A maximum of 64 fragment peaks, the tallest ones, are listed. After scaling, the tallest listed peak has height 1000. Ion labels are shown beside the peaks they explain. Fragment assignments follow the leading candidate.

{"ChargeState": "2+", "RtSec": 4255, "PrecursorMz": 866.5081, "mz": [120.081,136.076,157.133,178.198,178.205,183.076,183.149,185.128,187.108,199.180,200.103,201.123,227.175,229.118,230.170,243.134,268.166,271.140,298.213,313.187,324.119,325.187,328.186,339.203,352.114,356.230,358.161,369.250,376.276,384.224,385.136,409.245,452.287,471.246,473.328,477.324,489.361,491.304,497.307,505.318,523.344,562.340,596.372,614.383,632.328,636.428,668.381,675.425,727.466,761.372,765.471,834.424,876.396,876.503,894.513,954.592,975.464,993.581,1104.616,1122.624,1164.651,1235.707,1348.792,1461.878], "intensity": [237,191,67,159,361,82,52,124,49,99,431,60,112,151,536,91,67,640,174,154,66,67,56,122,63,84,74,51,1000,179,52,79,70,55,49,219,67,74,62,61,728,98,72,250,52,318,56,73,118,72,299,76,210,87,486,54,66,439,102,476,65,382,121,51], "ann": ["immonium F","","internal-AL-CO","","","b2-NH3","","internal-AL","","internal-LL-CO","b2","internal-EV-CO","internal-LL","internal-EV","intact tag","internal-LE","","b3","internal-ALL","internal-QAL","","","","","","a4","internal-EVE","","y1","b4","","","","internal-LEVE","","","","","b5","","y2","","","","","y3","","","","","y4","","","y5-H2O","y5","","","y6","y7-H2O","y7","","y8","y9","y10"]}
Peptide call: AQALLLEVEEIFK[+229.1629]
Posterior probability: 0.99
Mods: a TMT 6/10/11-plex tag on K13 | Calculated monoisotopic mass: 1731.0021 Da | Share of listed intensity explained: 71% | Protein: Ectonucleoside triphosphate diphosphohydrolase 5 (Entpd5, Q9WUZ9) | Species: Mus musculus | Precursor neutral mass: 1731.002 Da

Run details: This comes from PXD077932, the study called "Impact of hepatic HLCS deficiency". This sample is of Mus musculus origin. Conditions of this sample: run type: fraction series; material: liver; genotype: Hlcs floxed; time: 24 h fasted; tmt mix: eGFP-injected control and iCre-injected Hlcs liver knockout; fraction: 1. The sample was digested using trypsin. Measured on Orbitrap Fusion Lumos (HCD).